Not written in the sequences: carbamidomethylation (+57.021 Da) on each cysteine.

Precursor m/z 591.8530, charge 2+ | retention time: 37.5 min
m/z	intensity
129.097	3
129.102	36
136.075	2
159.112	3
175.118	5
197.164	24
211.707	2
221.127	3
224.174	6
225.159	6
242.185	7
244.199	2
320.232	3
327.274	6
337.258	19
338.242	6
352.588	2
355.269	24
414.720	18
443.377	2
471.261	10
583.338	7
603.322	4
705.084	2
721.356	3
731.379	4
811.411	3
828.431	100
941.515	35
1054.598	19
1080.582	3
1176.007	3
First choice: KLLPQEWLR (very high)
PTMs: none | Chemical formula: C56H91N15O13 | Error: -0.5 ppm | Bond coverage: 6 of 8 | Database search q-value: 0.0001 | Protein match: Galactofuranosyltransferase GlfT1 (glfT1, A0R5Z2) | Position in protein: 262-270 | Taxon: Mycolicibacterium smegmatis | Observed mass: 1181.691 Da | Residues the ladder does not order: E6-L8
Interpreted peaks:
129.097	3	unknown
129.102	36	unknown
136.075	2	unknown
159.112	3	unknown
175.118	5	y1
197.164	24	unknown
211.707	2	unknown
221.127	3	unknown
224.174	6	b2-18
225.159	6	b2-17
242.185	7	b2
244.199	2	unknown
320.232	3	unknown
327.274	6	a3
337.258	19	b3-18
338.242	6	b3-17
352.588	2	unknown
355.269	24	b3
414.720	18	y6^2
443.377	2	unknown
471.261	10	y7^2
583.338	7	parent-17^2
603.322	4	y4
705.084	2	unknown
721.356	3	unknown
731.379	4	y5
811.411	3	y6-17
828.431	100	y6
941.515	35	y7
1054.598	19	y8
1080.582	3	unknown
1176.007	3	unknown

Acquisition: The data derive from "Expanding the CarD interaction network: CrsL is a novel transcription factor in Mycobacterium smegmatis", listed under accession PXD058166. The sample originates from Mycolicibacterium smegmatis. Conditions of this sample: material: cells; genotype: ApeB-FLAG; treatment: anhydrotetracycline induction; dose: 10 ng/mL anhydrotetracycline; time: stationary phase (24 h); medium: Middlebrook 7H9 with 0.2% glycerol and 0.05% Tween 80; extract: anti-FLAG immunoprecipitation eluate. enzyme=trypsin. Recorded with HCD fragmentation (instrument: Orbitrap Fusion Lumos).